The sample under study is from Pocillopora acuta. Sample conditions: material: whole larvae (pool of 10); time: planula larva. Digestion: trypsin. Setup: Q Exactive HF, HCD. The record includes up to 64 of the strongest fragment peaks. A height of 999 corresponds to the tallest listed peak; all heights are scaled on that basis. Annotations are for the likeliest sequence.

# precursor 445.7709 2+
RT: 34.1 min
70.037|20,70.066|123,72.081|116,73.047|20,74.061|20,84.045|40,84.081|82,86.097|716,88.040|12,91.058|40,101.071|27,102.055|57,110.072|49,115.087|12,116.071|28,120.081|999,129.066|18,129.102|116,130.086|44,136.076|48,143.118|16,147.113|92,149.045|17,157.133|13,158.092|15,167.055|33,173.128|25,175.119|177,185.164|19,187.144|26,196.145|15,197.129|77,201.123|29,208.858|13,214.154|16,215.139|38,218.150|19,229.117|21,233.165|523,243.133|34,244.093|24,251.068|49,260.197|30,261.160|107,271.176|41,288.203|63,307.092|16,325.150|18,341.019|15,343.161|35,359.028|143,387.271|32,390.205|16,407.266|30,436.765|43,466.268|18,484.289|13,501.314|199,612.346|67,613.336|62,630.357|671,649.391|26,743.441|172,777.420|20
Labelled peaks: Imm-F (120.081) | Imm-L/I (86.097) | y1-H2O+ (129.102) | y1+ (147.113) | Imm-K-NH3 (84.081) | b5-H2O+ (613.336) | Imm-E (102.055) | y1-NH3+ (130.086) | prec-H2O++ (436.765) | Imm-E-H2O (84.045) | y2+ (260.197) | y3+ (407.266) | a1+ (101.071) | y5+ (649.391) | b4-H2O+ (466.268) | int(EIF) (390.205) | a2+ (214.154)
Best match: QIEIFLK (good)
Chemical formula: C43H71N9O11
Theoretical neutral mass: 889.5273 Da
Precursor error: -0.1 ppm
Backbone bonds with an ion: 4 of 6
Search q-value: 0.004
Order not shown by the fragments: Q1-I2, E3-I4